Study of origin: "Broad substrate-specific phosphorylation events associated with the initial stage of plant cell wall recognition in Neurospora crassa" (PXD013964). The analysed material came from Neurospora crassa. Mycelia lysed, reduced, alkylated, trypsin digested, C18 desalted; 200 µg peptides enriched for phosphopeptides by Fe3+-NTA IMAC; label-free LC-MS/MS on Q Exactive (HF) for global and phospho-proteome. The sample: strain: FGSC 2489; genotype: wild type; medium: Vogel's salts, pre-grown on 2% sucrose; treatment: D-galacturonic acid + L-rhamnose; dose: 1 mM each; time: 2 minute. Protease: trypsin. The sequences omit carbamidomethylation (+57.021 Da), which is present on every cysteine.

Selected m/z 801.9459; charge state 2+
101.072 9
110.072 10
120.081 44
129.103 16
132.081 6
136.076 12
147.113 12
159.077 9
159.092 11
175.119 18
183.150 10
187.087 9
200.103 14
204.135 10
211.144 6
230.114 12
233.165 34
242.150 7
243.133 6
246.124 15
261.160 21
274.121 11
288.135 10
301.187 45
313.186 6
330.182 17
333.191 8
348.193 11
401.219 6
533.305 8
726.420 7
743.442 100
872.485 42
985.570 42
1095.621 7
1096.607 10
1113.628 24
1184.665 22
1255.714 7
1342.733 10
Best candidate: LFSAAQLEPLSLSAR, 0.99
Mods: none | Theoretical neutral mass: 1601.8777 Da | Precursor mass error: -0.3 ppm | Bond coverage: 10 of 14 | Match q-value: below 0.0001 | Source protein: peptidyl-tRNA hydrolase (NCU01501, F5HBQ5) | Observed mass: 1601.877 Da
Peak annotations: 101.072 is immonium Q, 120.081 is immonium F, 159.077 is int SA, 175.119 is y1, 183.150 is int PL-28, 200.103 is int AQ, 211.144 is int PL, 230.114 is int SAA, 233.165 is a2, 242.150 is int QL, 243.133 is int LE, 261.160 is b2, 313.186 is int AQL, 330.182 is b3-18, 333.191 is y3, 348.193 is b3, 401.219 is b4-18, 533.305 is y5, 726.420 is y7-17, 743.442 is y7, 872.485 is y8, 985.570 is y9, 1095.621 is y10-18, 1096.607 is y10-17, 1113.628 is y10, 1184.665 is y11, 1342.733 is y13